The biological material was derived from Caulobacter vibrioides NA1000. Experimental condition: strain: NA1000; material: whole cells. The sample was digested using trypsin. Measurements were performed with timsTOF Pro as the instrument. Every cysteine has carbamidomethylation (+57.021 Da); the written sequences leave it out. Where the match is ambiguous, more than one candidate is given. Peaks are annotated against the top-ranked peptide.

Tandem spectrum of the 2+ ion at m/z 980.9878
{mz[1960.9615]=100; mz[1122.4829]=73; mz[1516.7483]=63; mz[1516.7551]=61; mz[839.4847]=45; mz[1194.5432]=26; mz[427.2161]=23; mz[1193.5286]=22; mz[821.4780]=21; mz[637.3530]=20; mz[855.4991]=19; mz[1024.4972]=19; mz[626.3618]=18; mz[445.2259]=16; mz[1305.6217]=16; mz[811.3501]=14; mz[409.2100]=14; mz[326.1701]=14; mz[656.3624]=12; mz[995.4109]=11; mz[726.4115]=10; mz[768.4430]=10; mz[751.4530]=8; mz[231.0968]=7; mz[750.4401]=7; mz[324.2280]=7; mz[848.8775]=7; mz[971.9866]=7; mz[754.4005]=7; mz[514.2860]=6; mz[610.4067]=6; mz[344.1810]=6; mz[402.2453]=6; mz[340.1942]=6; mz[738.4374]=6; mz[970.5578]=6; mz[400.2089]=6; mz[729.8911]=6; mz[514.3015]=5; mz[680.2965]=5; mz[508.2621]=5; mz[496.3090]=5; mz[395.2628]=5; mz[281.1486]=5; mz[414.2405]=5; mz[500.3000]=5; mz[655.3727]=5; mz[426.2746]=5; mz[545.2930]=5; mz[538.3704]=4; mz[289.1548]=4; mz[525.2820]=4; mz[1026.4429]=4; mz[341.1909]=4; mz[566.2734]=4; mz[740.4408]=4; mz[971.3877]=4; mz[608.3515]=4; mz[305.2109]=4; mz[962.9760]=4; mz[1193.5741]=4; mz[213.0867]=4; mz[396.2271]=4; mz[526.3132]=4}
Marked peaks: y5 = 680.2965, y6 = 811.3501, y9 = 1122.4829, y10 = 1193.5286, y13 = 1516.7483, b2 = 231.0968, b3 = 344.1810, b4 = 445.2259, b6 = 655.3727, b7 = 768.4430, b8 = 839.4847, b2-H2O = 213.0867, b3-H2O = 326.1701, b4-H2O = 427.2161, b6-H2O = 637.3530, b7-H2O = 750.4401, b8-H2O = 821.4780, prec-H2O++ = 971.9866, prec = 1960.9615, internal PLL = 324.2280, internal PLLA = 395.2628
ID: ETLTPLLAPDVMDNFER
Confidence: 0.99
Modifications: none | Explained intensity: 56% | Backbone bonds with an ion: 8 of 16 | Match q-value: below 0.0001 | From protein: Tim44-like domain protein (CCNA_03857, A0A0H3CE89) | Location: 96-112 | Protein's organism: Caulobacter vibrioides | Order not shown by the fragments: E1-T2, P5-L6, P9-V11, D13-R17